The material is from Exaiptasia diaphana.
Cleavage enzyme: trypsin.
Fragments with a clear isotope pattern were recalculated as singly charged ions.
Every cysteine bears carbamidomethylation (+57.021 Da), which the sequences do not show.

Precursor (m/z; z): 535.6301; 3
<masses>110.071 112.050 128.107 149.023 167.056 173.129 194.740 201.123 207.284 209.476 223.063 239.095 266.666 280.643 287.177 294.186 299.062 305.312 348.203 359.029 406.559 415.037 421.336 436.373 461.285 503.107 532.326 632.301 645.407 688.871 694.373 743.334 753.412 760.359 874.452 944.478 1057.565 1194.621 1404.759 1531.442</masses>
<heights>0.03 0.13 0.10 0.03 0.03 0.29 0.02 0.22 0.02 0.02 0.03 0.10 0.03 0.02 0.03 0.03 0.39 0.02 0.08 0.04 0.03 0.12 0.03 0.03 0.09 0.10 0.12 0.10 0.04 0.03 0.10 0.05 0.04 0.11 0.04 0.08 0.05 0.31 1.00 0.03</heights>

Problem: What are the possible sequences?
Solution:
1) VTPLHLAIQQNNEK - very strong, 99%

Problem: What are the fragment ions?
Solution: 1404.759 -> y12, 1194.621 -> y10, 173.129 -> a2, 201.123 -> b2, 532.326 -> internal PLHLA, 760.359 -> y6, 694.373 -> y12-NH3++, 632.301 -> y5, 461.285 -> internal PLHL, 944.478 -> y8, 348.203 -> internal PLH, 1057.565 -> y9, 743.334 -> y6-NH3, 753.412 -> y13++, 645.407 -> internal PLHLAI, 110.071 -> immonium H

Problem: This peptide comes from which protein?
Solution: RING-type E3 ubiquitin transferase (A0A913YVL2), residues 511 to 524.